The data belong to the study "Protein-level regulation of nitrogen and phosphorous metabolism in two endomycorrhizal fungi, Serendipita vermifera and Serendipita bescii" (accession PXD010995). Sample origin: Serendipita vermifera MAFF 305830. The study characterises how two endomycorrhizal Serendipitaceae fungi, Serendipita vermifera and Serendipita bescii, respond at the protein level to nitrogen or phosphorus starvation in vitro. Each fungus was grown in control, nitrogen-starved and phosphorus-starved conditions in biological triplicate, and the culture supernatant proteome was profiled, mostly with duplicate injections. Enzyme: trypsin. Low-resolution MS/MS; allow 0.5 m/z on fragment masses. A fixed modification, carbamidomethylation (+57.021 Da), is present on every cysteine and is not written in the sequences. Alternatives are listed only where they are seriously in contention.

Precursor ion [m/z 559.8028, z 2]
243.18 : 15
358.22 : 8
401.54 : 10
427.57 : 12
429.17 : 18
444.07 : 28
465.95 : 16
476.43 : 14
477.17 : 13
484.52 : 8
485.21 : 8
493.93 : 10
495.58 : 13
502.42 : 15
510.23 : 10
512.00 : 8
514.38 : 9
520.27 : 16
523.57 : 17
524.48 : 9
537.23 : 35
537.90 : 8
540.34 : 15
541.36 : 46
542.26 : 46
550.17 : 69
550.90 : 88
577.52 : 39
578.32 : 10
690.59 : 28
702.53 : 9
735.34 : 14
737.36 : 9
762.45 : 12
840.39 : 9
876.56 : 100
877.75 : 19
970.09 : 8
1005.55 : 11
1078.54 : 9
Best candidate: LEDAITETVK
Match confidence: confident, 99%
Modifications: none
Elemental formula: C48H83N11O19
Matched intensity: 48%
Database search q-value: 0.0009
Protein: Transcriptional coregulator SSA1 (M408DRAFT_14736, A0A0C2X286)
Protein positions: 568-577
Taxon: Serendipita vermifera
Neutral mass: 1117.591 Da
Peak labels:
243.18 : 15 (b2)
358.22 : 8 (b3)
401.54 : 10 (?)
427.57 : 12 (?)
429.17 : 18 (b4)
444.07 : 28 (?)
465.95 : 16 (?)
476.43 : 14 (y4)
477.17 : 13 (?)
484.52 : 8 (?)
485.21 : 8 (?)
493.93 : 10 (?)
495.58 : 13 (?)
502.42 : 15 (?)
510.23 : 10 (?)
512.00 : 8 (?)
514.38 : 9 (a5)
520.27 : 16 (?)
523.57 : 17 (?)
524.48 : 9 (?)
537.23 : 35 (?)
537.90 : 8 (?)
540.34 : 15 (?)
541.36 : 46 (?)
542.26 : 46 (b5)
550.17 : 69 (?)
550.90 : 88 (p-H2O^2)
577.52 : 39 (y5)
578.32 : 10 (y5 M+1)
690.59 : 28 (y6)
702.53 : 9 (?)
735.34 : 14 (?)
737.36 : 9 (?)
762.45 : 12 (?)
840.39 : 9 (?)
876.56 : 100 (y8)
877.75 : 19 (y8 M+1)
970.09 : 8 (?)
1005.55 : 11 (y9)
1078.54 : 9 (?)